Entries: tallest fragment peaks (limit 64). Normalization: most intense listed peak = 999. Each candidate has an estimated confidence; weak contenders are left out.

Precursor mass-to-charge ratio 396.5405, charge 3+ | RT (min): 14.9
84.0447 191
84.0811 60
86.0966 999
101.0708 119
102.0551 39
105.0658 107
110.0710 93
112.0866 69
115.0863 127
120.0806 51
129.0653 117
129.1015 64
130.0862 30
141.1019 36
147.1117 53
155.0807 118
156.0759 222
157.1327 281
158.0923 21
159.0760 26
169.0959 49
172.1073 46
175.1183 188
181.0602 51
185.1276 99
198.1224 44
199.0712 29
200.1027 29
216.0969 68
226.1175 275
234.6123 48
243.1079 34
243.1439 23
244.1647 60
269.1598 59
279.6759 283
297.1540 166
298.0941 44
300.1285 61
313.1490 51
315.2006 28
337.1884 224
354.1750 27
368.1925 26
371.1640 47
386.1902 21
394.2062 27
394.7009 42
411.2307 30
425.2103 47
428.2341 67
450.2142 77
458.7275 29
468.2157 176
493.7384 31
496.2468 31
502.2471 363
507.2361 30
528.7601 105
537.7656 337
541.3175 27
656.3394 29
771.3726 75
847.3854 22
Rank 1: LASQDDLNRR, near certain
Share of listed intensity explained: 59%; Cleavages seen: 7 of 9; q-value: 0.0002; Measured neutral mass: 1186.600 Da
Identified fragments:
84.0447	imm(Q-NH3)
86.0966	imm(L/I)
101.0708	imm(Q)
112.0866	imm(R-NH3)
157.1327	a2
158.0923	y1-NH3
159.0760	internal AS
175.1183	y1
185.1276	b2
216.0969	internal SQ
244.1647	a3
279.6759	y4 2+
337.1884	y5 2+
386.1902	y6-NH3 2+
394.7009	y6 2+
428.2341	y3-NH3
450.2142	y7-NH3 2+
458.7275	y7 2+
493.7384	y8-NH3 2+
502.2471	y8 2+
528.7601	y9-H2O 2+
537.7656	y9 2+
541.3175	y4-NH3
656.3394	y5-NH3
771.3726	y6-NH3
Further peaks fit a co-eluting peptide: AGAPGAAPQPAGSH (3+, m/z 396.86): b2 129.0653, y1 156.0759, b3 200.1027, y2 243.1079, b4 297.1540, y3 300.1285, b5 354.1750, y4 371.1640, b6 425.2103, y5 468.2157, b7 496.2468

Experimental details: Species: Nitrospira moscoviensis. The sample: run type: fraction series; strain: M-1; genome: NZ_CP011801.1; material: cells; medium: NOB mineral salts medium with nitrite; setting: membrane bioreactor, steady state; extract: soluble protein fraction, high pH reversed-phase fractionated; fraction: high pH fraction 2. Proteolytic enzyme: trypsin. MS instrument: Q Exactive.